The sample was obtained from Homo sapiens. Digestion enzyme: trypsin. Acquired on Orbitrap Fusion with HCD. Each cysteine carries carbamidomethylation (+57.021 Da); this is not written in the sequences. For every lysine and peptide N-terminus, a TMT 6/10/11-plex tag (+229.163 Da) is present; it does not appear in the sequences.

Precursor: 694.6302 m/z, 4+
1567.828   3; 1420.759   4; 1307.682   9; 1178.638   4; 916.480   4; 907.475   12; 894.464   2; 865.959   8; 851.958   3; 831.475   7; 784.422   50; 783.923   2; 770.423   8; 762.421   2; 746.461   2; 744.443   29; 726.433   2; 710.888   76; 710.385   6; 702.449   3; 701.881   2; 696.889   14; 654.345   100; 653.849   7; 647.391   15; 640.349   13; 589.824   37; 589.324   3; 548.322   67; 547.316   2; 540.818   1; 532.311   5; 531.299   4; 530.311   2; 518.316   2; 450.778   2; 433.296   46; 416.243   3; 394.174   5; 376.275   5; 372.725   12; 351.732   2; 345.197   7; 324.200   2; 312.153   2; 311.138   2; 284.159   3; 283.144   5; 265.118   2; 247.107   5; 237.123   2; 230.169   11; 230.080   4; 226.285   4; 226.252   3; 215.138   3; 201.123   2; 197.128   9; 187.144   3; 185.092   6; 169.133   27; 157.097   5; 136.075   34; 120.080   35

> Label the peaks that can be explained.
ion	m/z
imm F	120.080
imm Y	136.075
internal SP-CO	157.097
internal PV-CO	169.133
internal SP	185.092
internal TL-CO	187.144
internal PV	197.128
internal LS	201.123
internal TL	215.138
cleaved tag	230.169
internal TY-CO	237.123
internal TY-H2O	247.107
internal TY	265.118
internal FY-CO	283.144
internal SPV	284.159
internal FY	311.138
internal PVN(+0.98)	312.153
y4(2+)	324.200
b1	345.197
b2(2+)	351.732
y5(2+)	372.725
y1	376.275
y6(2+)	416.243
y2	433.296
b4(2+)	450.778
y3-H2O	530.311
y3-NH3	531.299
b5(2+)	532.311
y3	548.322
b6(2+)	589.824
y4	647.391
b7(2+)	654.345
b8-H2O(2+)	701.881
b2	702.449
b8(2+)	710.888
y5	744.443
b9(2+)	784.422
y6	831.475
b10(2+)	865.959
b11-H2O(2+)	907.475
b11(2+)	916.480
b6	1178.638
b7	1307.682
b8	1420.759
b9	1567.828

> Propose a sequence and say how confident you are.
1. DKPTYDEIFYTLSPVN(+0.98)GK, 0.99

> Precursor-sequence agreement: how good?
m/z (calc) = 694.6320; error = -2.5 ppm.